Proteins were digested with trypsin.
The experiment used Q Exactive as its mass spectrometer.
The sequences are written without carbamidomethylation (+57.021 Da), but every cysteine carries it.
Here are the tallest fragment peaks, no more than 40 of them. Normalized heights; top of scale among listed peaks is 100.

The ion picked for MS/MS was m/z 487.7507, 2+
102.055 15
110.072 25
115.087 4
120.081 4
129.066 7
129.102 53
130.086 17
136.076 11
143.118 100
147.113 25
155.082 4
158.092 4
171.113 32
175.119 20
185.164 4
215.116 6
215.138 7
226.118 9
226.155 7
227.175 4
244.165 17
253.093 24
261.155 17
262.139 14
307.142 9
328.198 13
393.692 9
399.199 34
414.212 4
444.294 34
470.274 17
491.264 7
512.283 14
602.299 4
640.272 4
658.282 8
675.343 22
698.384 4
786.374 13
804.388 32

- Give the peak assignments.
    147.11 y1
  262.14 y2
  399.20 y3
  512.28 y4
  675.34 y5
  804.39 y6
  171.11 b2
  129.10 y1-H2O
  130.09 y1-NH3
  786.37 y6-H2O
  393.69 y6-H2O²⁺
  143.12 a2
  253.09 HD internal
  414.21 YLH internal
  102.06 immonium E
  110.07 immonium H
  136.08 immonium Y

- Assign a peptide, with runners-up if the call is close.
  GLEYLHDK (99%)

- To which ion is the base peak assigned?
  The peak at m/z 143.118 is assigned to a2, which represents the first 2 residues (GL), charge 1+, minus CO.

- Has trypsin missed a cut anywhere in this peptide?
  Missed sites: 0.

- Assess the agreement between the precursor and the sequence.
  Against the calculated m/z of 487.7507, the error is -0.1 ppm.

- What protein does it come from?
  non-specific serine/threonine protein kinase (SHCRBa_010_E09_F_450, A0A059PZA0, Saccharum hybrid), residues 190 to 197.